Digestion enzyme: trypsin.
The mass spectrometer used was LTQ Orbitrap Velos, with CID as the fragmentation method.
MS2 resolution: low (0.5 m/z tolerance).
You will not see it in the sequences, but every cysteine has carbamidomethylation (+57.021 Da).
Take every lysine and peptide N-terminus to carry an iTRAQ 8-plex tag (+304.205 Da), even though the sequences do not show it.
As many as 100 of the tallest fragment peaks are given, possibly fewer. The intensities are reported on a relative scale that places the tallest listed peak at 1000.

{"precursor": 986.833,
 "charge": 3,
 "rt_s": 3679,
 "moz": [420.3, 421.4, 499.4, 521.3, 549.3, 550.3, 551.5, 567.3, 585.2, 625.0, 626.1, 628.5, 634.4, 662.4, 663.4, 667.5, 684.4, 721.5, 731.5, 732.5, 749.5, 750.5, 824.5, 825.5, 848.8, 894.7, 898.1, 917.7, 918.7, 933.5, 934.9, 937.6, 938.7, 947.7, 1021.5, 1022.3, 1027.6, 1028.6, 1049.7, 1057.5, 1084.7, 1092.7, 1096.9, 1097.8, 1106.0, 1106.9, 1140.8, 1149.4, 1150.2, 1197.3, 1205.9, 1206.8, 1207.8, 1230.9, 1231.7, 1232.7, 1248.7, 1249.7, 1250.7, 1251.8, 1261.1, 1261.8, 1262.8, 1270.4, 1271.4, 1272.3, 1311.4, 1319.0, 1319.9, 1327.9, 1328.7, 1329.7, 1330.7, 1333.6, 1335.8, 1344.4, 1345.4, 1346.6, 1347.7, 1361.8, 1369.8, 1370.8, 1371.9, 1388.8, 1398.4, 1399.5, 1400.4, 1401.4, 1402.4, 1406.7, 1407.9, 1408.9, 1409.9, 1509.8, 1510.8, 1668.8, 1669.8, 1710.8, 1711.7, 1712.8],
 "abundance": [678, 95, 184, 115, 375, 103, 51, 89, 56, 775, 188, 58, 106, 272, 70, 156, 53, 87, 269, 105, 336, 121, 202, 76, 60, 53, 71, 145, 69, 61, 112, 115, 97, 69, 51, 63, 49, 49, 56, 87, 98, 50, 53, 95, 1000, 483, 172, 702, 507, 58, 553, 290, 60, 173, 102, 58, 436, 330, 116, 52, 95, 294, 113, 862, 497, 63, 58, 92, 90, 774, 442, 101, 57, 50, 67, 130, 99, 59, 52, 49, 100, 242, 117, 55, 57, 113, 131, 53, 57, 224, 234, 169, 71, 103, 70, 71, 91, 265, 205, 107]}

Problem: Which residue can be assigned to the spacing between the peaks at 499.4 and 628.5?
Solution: The gap is 129.1, which matches glutamate (E), residue mass 129.0.

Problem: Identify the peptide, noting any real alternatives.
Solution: DELSPASSGNAVYDFFIGRELNPR (99%)

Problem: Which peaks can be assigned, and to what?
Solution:
499.4	y4
628.5	y5 +E
1248.7	y10
625.0	y10(2+)
934.9	y16(2+)
1021.5	y18(2+) +SS
1057.5	y19(2+) +A
1106.0	y20(2+) +P
1149.4	y21(2+) +S
1205.9	y22(2+) +L
1270.4	y23(2+) +E
420.3	b1 +D
549.3	b2 +E
662.4	b3 +L
749.5	b4 +S
917.7	b6 +PA
1333.6	b11
667.5	b11(2+)
1710.8	b14 +VYD
1230.9	b20(2+)
1344.4	b22(2+) +LN
824.5	y7-NH3
937.6	y8-NH3
1084.7	y9-NH3
1346.6	y11-NH3
1509.8	y12-NH3
1261.1	y23-H2O(2+)
521.3	a2
634.4	a3
721.5	a4
731.5	b4-H2O or y20-H2O(3+)
421.4	b1 M+1
550.3	b2 M+1
663.4	b3 M+1
750.5	b4 M+1
825.5	y7-NH3 M+1
918.7	b6 M+1
1249.7	y10 M+1
1347.7	y11-NH3 M+1
1510.8	y12-NH3 M+1
1711.7	b14 M+1

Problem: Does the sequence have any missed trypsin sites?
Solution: The peptide has 1, after R19.

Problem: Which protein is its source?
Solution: Delta(14)-sterol reductase LBR (Lbr, O08984, Rattus norvegicus), residues 359 to 382; number of other genes with the same peptide: 1.

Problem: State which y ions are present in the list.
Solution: y4, y5, y10, y16, y18, y19, y20, y21, y22 and y23.